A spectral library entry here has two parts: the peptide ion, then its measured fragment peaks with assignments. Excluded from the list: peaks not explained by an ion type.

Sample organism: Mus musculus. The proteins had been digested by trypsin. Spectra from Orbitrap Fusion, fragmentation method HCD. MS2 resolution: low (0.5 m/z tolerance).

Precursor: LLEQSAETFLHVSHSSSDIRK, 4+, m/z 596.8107
129.10 <29.4> "y1-H2O"; 147.10 <17.8> "y1"; 199.24 <100.0> "a2"; 227.13 <48.2> "b2"
398.24 <12.1> "y3-H2O"; 416.40 <38.2> "y3"; 627.09 <47.7> "y11++"; 634.64 <53.3> "y17+++"
683.69 <31.2> "y12++"; 757.04 <28.9> "y13++"; 807.63 <55.0> "y14++"; 872.17 <44.8> "y15++"
907.73 <25.3> "y16++"; 951.22 <93.8> "y17++"; 1016.53 <15.6> "y9"; 1115.55 <6.5> "y10"
Chance of being right: 99%

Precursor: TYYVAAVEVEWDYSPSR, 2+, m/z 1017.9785
136.10 <88.5> "Y immonium"; 159.09 <68.2> "W immonium"; 175.12 <46.9> "y1"; 237.13 <80.3> "a2"
265.07 <51.0> "b2"; 359.22 <45.6> "y3"; 428.13 <75.3> "b3"; 609.31 <57.0> "y5"
651.34 <36.7> "b6-H2O"; 669.50 <38.0> "b6"; 724.46 <33.7> "y6"; 768.41 <45.1> "b7"
910.44 <38.8> "y7"; 1039.49 <54.9> "y8"; 1138.61 <83.7> "y9"; 1139.57 <58.0> "y9 isotope"
1267.59 <100.0> "y10"; 1268.62 <66.0> "y10 isotope"; 1366.71 <73.3> "y11"; 1508.81 <38.4> "y13"
Chance of being right: 99%

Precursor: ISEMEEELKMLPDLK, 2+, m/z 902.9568
129.15 <28.0> "y1-H2O"; 147.14 <31.9> "y1"; 173.10 <9.9> "a2"; 183.15 <16.0> "b2-H2O"
201.16 <16.3> "b2"; 242.20 <16.1> "y2-H2O"; 260.21 <96.2> "y2"; 312.13 <32.7> "b3-H2O"
330.19 <20.1> "b3"; 375.23 <9.6> "y3"; 461.21 <9.5> "b4"; 472.27 <100.0> "y4"
473.36 <24.2> "y4 isotope"; 585.36 <21.2> "y5"; 586.25 <10.6> "y5 isotope"; 590.24 <10.7> "b5"
608.62 <9.3> "y10++"; 673.08 <14.4> "y11++"; 698.45 <10.6> "y6-H2O"; 716.47 <25.0> "y6"
738.47 <30.1> "y12++"; 844.50 <34.8> "y7"; 845.54 <17.4> "y7 isotope"; 846.62 <50.0> "y14++"
848.46 <20.2> "b7"; 957.55 <23.7> "y8"; 961.34 <16.1> "b8"; 1086.62 <25.6> "y9"
1087.71 <14.6> "y9 isotope"; 1089.67 <9.1> "b9"; 1215.67 <22.9> "y10"; 1216.65 <19.6> "y10 isotope"
1220.61 <33.3> "b10"; 1221.56 <22.8> "b10 isotope"; 1333.66 <32.0> "b11"; 1334.67 <27.9> "b11 isotope"
1344.73 <17.9> "y11"
Chance of being right: 99%

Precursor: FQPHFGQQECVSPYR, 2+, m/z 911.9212
175.09 <4.5> "y1"; 259.08 <2.7> "b2-NH3"; 276.18 <9.1> "b2"; 435.26 <4.9> "y3"
482.27 <2.3> "a4"; 510.24 <3.5> "b4"; 522.36 <4.0> "y4"; 621.31 <1.9> "y5"
629.34 <2.2> "a5"; 657.35 <4.4> "b5"; 724.38 <3.4> "y6"; 726.01 <15.0> "y12++"
774.62 <100.0> "y13++"; 902.75 <9.4> "parent-H2O++"; 981.50 <4.8> "y8"; 1109.51 <3.8> "y9"
1166.54 <22.2> "y10"; 1167.53 <7.7> "y10 isotope"; 1313.65 <22.0> "y11"; 1314.62 <8.9> "y11 isotope"
1450.68 <3.0> "y12"; 1451.61 <2.0> "y12 isotope"; 1547.79 <3.2> "y13"; 1548.72 <2.0> "y13 isotope"
Chance of being right: 99%